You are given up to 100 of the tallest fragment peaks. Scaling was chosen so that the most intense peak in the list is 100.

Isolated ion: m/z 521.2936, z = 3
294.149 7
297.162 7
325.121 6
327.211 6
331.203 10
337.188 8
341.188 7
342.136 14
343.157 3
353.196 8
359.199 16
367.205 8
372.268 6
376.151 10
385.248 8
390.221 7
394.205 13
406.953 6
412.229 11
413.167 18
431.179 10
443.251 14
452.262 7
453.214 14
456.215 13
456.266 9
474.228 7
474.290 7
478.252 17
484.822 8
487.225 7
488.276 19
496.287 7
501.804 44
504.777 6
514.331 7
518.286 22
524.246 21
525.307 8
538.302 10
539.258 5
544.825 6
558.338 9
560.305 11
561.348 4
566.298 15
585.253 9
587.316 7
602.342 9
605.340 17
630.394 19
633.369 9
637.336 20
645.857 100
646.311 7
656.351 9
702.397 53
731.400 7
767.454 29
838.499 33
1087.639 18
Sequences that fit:
- SALSDLHAHKLRVD (90%)
Mods: none; Calculated mass: 1560.8372 Da; Explained intensity: 44%; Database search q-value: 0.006
Peak annotations: y11++ (645.857), y12++ (702.397), y7 (838.499), y6 (767.454), y11-NH3++ (637.336), y8++ (488.276), y5 (630.394), b4 (359.199), int SDLH (453.214), b5-H2O (456.215), a4 (331.203), y10++ (602.342), b5 (474.228), b11++ (587.316), b4-H2O (341.188), y9++ (544.825)

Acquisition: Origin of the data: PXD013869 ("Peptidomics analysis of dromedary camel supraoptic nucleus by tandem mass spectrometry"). Species: Camelus dromedarius. The sample: run type: fraction series; material: supraoptic nucleus; setting: winter; extract: aqueous 2,5-dihydroxybenzoic acid extract, C18 HPLC fraction. A protease was not used on the sample before the peptides were measured. The mass spectrometer was impact HD.